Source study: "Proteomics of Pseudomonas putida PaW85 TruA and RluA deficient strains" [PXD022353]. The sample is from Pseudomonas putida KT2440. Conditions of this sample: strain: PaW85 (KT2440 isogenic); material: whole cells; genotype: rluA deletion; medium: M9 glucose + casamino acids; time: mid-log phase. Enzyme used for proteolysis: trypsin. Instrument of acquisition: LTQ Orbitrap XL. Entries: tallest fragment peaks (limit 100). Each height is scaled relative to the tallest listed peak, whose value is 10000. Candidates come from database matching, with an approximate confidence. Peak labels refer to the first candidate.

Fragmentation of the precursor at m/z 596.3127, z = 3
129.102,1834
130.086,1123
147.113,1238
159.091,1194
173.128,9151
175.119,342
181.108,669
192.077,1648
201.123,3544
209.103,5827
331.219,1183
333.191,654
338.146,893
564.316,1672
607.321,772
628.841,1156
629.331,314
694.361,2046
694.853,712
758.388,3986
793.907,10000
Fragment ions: y1 at 175.119, y2 at 331.219, y11++ at 564.316, y12++ at 628.841, y13++ at 694.361, y15++ at 758.388, y16++ at 793.907, b2 at 201.123, a2 at 173.128
ID: SLAGAMEAGIAQLGADRR
Certainty: 90%
Close rivals: none in contention
PTMs: none | Elemental formula: C73H127N25O25S | Share of listed intensity explained: 66% | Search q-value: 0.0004 | Protein's organism: Pseudomonas putida | Observed mass: 1785.916 Da | Order not shown by the fragments: S1-L2, G4-A5, A8-D16